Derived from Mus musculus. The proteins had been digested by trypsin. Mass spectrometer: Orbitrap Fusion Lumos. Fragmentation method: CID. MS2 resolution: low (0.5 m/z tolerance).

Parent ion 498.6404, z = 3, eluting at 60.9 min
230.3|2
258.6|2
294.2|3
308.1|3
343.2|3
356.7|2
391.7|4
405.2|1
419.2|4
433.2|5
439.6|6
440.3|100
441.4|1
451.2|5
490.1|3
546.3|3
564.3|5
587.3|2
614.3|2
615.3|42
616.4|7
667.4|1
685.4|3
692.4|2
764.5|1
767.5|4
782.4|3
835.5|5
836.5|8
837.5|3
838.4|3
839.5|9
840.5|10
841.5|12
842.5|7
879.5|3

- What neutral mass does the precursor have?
  Subtract 1.00728 from the m/z and multiply the result by 3: 1492.899 Da.

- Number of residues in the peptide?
  8 residues in total.

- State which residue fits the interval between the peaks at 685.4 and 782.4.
  Measured gap 97.0 versus residue mass 97.1: a match to proline (P).

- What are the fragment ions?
  y1 +K(tmtpro) = 451.2, y3 +PH = 685.4, y3²⁺ = 343.2, y4 +P = 782.4, y4²⁺ = 391.7, y5 +P = 879.5, y5²⁺ = 440.3, b1 +(tmtpro)-N = 419.2, b3 +PV = 615.3, y1-H2O = 433.2, b3 iso1 = 616.4

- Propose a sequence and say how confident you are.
  (tmtpro)-NPVPPPHK(tmtpro)
P(correct): 99%
Competing matches: n/a

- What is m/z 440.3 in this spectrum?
  The peak at m/z 440.3 comes from y5²⁺, that is, the last 5 residues (PPPHK), charge 2+.

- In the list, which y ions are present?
  y1, y3, y4 and y5.